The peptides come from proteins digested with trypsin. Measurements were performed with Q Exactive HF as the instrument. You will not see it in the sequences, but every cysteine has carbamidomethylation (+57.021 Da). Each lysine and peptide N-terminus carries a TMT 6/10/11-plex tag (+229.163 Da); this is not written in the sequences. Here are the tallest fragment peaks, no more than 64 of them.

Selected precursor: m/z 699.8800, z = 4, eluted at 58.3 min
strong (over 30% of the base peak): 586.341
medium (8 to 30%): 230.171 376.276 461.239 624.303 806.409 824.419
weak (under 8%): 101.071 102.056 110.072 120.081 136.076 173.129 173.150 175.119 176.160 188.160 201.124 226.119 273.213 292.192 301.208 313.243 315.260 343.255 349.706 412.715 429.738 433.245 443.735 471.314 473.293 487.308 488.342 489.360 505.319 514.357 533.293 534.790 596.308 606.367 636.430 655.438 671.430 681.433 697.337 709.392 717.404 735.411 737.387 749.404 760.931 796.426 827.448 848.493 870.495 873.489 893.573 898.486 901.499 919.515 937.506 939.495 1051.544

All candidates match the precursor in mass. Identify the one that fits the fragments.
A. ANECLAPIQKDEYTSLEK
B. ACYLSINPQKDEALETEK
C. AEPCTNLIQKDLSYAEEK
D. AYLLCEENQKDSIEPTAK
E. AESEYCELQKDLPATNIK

B - ACYLSINPQKDEALETEK.

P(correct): 90%
Peak labels:
m/z 230.17: whole tag
m/z 624.30: b3
m/z 376.28: y1
m/z 824.42: b5
m/z 461.24: b2
m/z 806.41: b5-H2O
m/z 606.37: y3
m/z 737.39: b4
m/z 505.32: y2
m/z 136.08: imm Y
m/z 596.31: a3
m/z 873.49: y11(2+)
m/z 735.41: y4
m/z 301.21: b1
m/z 717.40: y4-H2O
m/z 796.43: a5
m/z 848.49: y5
m/z 827.45: int. PQKDE
m/z 709.39: a4
m/z 1051.54: b7
m/z 898.49: int. PQKDEA
m/z 102.06: imm E
m/z 937.51: b6
m/z 433.25: a2
m/z 760.93: y9(2+)
m/z 487.31: y2-H2O
m/z 273.21: a1
m/z 939.50: b12(2+)
m/z 101.07: imm Q